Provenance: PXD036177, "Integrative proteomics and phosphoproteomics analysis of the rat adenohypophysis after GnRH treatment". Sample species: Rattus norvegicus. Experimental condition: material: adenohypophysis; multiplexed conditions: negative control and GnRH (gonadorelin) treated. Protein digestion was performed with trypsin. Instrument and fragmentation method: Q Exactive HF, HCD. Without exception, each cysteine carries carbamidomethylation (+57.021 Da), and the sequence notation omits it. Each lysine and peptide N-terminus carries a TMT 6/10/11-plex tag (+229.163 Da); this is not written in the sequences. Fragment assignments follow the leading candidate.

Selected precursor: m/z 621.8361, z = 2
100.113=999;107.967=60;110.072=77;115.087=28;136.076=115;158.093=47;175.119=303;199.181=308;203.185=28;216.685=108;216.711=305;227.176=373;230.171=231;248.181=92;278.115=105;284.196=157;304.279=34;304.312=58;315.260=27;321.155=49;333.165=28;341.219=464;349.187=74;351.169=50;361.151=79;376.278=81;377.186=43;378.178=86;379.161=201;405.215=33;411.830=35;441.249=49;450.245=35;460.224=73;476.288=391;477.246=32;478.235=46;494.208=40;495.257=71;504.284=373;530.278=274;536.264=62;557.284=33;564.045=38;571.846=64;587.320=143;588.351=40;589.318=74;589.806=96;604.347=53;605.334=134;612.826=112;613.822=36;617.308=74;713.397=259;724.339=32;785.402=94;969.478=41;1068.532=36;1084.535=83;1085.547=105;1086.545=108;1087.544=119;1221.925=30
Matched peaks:
  175.119 y1 +R
  713.397 y7
  530.278 b3 +GQD
  617.308 b4 +S
  785.402 b6 +PA
  969.478 b8 +PS
  158.093 y1-NH3
  441.249 y4-NH3
  589.318 a4
  612.826 precursor-H2O 2+
  230.171 tag ion
Peptide: GQDSPAPSVR
ID confidence: secure
Mods: only the fixed ones; Elemental formula: C49[13C]4H88N15[15N]O18; Precursor error: +0.8 ppm; Intensity explained: 20%; Bond coverage: 5 of 9; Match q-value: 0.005; Protein: Hexokinase-3 (Hk3, P27926); Protein positions: 64-73; Species: Rattus norvegicus; Neutral mass: 1241.658 Da